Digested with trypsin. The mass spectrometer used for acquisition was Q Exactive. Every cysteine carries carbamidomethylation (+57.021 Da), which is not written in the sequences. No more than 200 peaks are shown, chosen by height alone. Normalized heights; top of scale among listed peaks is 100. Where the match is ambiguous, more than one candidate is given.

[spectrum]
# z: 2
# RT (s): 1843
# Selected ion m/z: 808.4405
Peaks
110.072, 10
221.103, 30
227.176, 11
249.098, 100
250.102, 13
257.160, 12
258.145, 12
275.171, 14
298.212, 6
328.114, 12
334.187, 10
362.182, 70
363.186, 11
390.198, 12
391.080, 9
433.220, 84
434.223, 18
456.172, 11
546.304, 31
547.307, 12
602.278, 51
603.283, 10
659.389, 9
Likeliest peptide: [Gln->pyro-Glu]-QHLALLLLEPDDQK 99%
Mods: cyclisation to pyroglutamate on the N-terminus; Monoisotopic mass: 1614.8617 Da; Mass error: +2.9 ppm; Matched intensity: 98%; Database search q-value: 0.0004; Neutral mass: 1614.866 Da; Stretches of unproven order: Q1-H2, L7-E9, P10-D11, Q13-K14
Marked peaks:
110.072	H immonium
221.103	a2
227.176	int LL
249.098	b2
250.102	b2 13C
257.160	y2-18
258.145	y2-17
275.171	y2
298.212	int LAL
328.114	int PDD
334.187	a3
362.182	b3
363.186	b3 13C
390.198	y3
433.220	b4
434.223	b4 13C
456.172	int PDDQ
546.304	b5
547.307	b5 13C
602.278	y5
603.283	y5 13C
659.389	b6